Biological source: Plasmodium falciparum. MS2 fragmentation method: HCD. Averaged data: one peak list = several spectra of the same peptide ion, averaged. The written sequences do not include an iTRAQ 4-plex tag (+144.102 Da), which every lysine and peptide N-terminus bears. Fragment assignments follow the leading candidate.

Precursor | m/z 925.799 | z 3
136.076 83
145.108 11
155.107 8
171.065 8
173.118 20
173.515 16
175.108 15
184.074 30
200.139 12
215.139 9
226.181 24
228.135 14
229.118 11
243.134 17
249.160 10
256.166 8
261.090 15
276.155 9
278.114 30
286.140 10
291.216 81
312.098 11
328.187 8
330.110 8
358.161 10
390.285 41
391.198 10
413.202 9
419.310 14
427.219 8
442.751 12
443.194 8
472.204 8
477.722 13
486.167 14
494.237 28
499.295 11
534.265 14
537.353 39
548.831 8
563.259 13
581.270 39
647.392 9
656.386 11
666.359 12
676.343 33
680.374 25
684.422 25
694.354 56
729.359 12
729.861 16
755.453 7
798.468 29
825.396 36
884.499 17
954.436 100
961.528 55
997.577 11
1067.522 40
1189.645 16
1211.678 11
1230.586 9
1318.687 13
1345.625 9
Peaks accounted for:
291.216	y1 +K
390.285	y2 +V
537.353	y3 +F
684.422	y4 +F
798.468	y5 +N
961.528	y6 +Y
1189.645	y8 +DI
1318.687	y9 +E
494.237	b3 +YAD
581.270	b4 +S
694.354	b5 +I
825.396	b6 +M
954.436	b7 +E
1067.522	b8 +L
1230.586	b9 +Y
563.259	b4-H2O
676.343	b5-H2O
666.359	a5
200.139	int. NL-CO
215.139	int. EL-CO
228.135	int. NL
229.118	int. DI
243.134	int. EL
261.090	int. ME
278.114	int. YN
358.161	int. LED
391.198	int. LYN
472.204	int. NLED
136.076	imm. Y
145.108	whole tag
Peptide candidates:
  YADSIMELYNLEDIYNFFVK	almost certain
Modifications: only the fixed ones; Elemental formula: C125[13C]6H191N25[15N]2O37S; Theoretical neutral mass: 2774.3757 Da; Bond coverage: 15 of 19; Order taken from the database: Y1-D3, N10-L11, D13-I14